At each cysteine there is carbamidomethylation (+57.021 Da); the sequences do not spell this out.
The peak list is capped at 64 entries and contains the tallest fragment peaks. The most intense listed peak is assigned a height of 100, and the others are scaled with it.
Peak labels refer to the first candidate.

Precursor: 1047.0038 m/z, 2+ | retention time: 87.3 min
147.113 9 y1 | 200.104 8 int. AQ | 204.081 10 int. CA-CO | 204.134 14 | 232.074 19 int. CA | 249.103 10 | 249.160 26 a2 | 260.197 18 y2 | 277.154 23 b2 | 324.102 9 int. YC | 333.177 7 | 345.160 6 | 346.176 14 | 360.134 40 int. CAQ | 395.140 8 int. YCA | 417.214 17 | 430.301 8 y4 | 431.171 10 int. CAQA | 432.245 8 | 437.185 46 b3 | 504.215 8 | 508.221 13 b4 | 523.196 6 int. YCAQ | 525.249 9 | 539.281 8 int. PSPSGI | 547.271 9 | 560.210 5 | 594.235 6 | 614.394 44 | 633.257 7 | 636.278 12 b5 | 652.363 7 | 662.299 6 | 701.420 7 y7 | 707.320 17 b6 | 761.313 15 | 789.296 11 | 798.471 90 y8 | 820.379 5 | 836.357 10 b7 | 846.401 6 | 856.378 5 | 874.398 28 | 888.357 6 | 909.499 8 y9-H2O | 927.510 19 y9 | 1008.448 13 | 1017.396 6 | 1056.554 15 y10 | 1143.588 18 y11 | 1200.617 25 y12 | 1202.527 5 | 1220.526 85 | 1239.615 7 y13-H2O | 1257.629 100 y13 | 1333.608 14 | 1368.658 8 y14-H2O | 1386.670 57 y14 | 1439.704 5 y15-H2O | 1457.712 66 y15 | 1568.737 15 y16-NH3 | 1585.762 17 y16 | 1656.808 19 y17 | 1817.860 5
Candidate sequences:
1. LYCAQAEGGSEEPSPSGILK | fairly high, 90%
PTMs: only the fixed ones
Molecular formula: C89H141N23O33S
Calculated mass: 2091.9783 Da
Precursor error: +7.0 ppm
Matched intensity: 67%
Cleavages seen: 15 of 19
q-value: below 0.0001
Probably co-isolated: MEKDEQIPDGMCIDVEGK [z=2] - y2 204.134, y3 333.177, y4 432.245, b4 504.215, y5 547.271, b5 633.257, b6 761.313, b7 874.398, y9 1008.448, y11 1220.526, y12 1333.608

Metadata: The biological source of the sample is Rattus norvegicus. Conditions of this sample: strain: Sprague-Dawley; material: liver; treatment: none (standard diet alone); dose: 0 mg/kg body weight; medium: standard diet; time: 12 weeks. Proteolysis was carried out with trypsin. Measured on Q Exactive (HCD).